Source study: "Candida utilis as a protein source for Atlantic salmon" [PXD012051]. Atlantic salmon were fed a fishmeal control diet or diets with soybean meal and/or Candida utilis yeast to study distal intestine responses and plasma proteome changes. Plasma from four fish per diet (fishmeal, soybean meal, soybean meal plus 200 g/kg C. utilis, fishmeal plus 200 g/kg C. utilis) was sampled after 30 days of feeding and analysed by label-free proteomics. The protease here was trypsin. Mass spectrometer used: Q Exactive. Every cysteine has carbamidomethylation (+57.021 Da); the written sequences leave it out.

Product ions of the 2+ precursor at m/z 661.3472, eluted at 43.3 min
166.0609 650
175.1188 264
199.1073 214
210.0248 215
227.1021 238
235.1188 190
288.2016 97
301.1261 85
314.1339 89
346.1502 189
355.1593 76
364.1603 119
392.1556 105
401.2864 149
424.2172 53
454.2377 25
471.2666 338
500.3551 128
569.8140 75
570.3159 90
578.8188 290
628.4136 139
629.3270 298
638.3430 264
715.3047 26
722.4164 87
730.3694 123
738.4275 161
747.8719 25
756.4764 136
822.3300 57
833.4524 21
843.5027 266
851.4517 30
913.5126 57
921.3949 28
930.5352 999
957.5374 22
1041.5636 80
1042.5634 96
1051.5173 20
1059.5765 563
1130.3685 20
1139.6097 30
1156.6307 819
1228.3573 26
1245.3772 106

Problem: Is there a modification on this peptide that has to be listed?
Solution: Yes. To report: formylation on the N-terminus.

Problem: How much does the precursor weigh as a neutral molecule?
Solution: (m/z − 1.00728) × 2 = 1320.680 Da.

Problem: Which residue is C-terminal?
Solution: Residue: arginine (R).

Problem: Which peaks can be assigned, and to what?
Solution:
mz,ion
166.0609,b1
175.1188,y1
199.1073,internal-PE-CO
227.1021,internal-PE
235.1188,a2
288.2016,y2
314.1339,internal-PES
364.1603,a3
392.1556,b3
401.2864,y3
500.3551,y4
569.8140,y10-H2O²⁺
570.3159,y10-H2O²⁺+i
578.8188,y10²⁺
628.4136,y5
756.4764,y6
822.3300,b7
843.5027,y7
913.5126,y8-NH3
930.5352,y8
1041.5636,y9-H2O
1042.5634,y9-H2O+i
1059.5765,y9
1139.6097,y10-NH3
1156.6307,y10

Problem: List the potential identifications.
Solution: [Formyl]-HPESSQQVILR (prob. 0.90)

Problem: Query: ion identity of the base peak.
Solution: The peak at m/z 930.5352 belongs to y8, i.e. the last 8 residues (SSQQVILR), charge 1+.

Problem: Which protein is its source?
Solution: Albumin 1 (alb1, P21848), residues 358 to 368; the same sequence is also encoded elsewhere (other genes: 2).

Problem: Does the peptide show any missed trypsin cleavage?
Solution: None.